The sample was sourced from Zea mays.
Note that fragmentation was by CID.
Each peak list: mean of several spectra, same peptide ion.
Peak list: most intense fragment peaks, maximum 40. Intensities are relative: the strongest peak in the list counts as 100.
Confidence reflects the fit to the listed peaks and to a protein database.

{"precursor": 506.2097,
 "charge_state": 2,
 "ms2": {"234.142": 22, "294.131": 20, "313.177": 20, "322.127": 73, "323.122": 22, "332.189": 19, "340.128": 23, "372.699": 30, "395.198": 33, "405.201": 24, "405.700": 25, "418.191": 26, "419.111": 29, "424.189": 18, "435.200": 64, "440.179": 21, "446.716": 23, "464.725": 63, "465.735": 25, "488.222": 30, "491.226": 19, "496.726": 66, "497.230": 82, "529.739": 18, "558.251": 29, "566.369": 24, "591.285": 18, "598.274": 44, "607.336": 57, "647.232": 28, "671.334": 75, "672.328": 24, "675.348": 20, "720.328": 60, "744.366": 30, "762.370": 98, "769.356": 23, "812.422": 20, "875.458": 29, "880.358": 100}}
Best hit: MC[Carbamidomethyl]EELN[Deamidated]SK - 90%
Formula: C39H66N10O17S2; Theoretical neutral mass: 1010.4049 Da; Bond coverage: 4 of 7
Assigned peaks: y2 (234.142); y5 (591.285); y6 (720.328); y7 (880.358)